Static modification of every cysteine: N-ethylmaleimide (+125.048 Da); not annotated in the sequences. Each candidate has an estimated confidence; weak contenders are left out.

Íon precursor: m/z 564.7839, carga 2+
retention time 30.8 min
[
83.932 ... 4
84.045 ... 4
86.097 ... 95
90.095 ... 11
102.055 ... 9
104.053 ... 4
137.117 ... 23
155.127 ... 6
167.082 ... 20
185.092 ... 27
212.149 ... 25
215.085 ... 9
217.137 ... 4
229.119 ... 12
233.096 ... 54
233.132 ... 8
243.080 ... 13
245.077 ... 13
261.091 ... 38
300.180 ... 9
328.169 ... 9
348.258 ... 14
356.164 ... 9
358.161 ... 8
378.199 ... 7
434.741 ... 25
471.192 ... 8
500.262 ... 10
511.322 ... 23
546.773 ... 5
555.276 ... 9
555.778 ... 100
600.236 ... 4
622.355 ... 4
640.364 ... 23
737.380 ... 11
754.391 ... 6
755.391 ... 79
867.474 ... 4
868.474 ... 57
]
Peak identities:
  84.045 E-H2O immonium
  86.097 L/I immonium
  102.055 a1
  104.053 M immonium
  137.117 y1-H2O
  155.127 y1
  212.149 y2
  229.119 int ID
  233.096 a2
  243.080 b2-H2O
  245.077 int DE
  261.091 b2
  300.180 int YK[Label:13C(6)15N(2)]
  348.258 y3
  356.164 b3-H2O
  358.161 int IDE
  378.199 y6^2
  434.741 y7^2
  471.192 b4-H2O
  500.262 y8^2
  511.322 y4
  555.778 precursor-H2O^2
  600.236 b5-H2O
  622.355 y5-H2O
  640.364 y5
  737.380 y6-H2O
  755.391 y6
  868.474 y7
Plausible peptides:
1. EMIDEYK[Label:13C(6)15N(2)]GK[Label:13C(6)15N(2)] (99%)
PTMs: a heavy SILAC label on K7 and a heavy SILAC label on K9
Monoisotopic mass: 1127.5504 Da
Mass error: +2.6 ppm
Explained intensity: 86%
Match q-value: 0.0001
Neutral mass: 1127.553 Da

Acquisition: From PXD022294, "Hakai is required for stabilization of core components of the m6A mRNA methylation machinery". In terms of species, the sample is from Drosophila melanogaster. Recorded for this sample: strain: S2R+; material: cells; silac mix: Hakai knockdown (heavy) vs lacZ control knockdown (light), forward. Proteins were subjected to digestion with trypsin. Recorded with HCD fragmentation (instrument: Q Exactive Plus).